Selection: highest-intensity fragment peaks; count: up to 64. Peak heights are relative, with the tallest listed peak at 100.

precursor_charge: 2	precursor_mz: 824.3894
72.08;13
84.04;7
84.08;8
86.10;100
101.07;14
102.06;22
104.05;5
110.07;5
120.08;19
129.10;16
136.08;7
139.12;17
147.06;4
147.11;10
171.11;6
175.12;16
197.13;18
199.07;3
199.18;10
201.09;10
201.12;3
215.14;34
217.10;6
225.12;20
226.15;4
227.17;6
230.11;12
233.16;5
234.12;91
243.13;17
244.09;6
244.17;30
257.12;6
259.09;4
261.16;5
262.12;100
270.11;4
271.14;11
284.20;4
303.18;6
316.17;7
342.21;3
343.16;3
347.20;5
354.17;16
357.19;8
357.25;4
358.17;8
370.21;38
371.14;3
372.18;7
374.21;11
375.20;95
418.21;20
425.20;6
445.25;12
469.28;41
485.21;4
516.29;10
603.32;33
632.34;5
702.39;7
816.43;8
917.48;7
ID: ELEASEELDTIC(+71.04)PK (prob. 0.90)
Mods: propionamide on C12
Monoisotopic mass: 1646.7709 Da
Share of listed intensity explained: 31%
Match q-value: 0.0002
From protein: Glutaredoxin-3 (GLRX3, O76003)
Position in protein: 218-231
Identified fragments: 84.04: immonium E-H2O, 84.08: immonium K-NH3, 86.10: immonium L/I, 102.06: a1, 129.10: y1-H2O, 147.11: y1, 215.14: a2, 225.12: b2-H2O, 226.15: y2-H2O, 243.13: b2, 244.17: y2, 354.17: b3-H2O, 372.18: b3, 418.21: y3, 425.20: b4-H2O, 632.34: y5
Probably mixed in: NFILDQTNVSAAAQR/2 at m/z 824.43, with 175.12: y1, 262.12: b2, 303.18: y2, 374.21: y3, 375.20: b3, 445.25: y4, 516.29: y5, 603.32: y6, 702.39: y7, 816.43: y8, 917.48: y9

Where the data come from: The sample was prepared from Homo sapiens. Experimental condition: strain: SH-SY5Y; material: cell lysate tryptic digest (pooled, untreated cells); treatment: none (unconverted control digest); dose: none. Cleaved with trypsin. Data were collected on Q Exactive.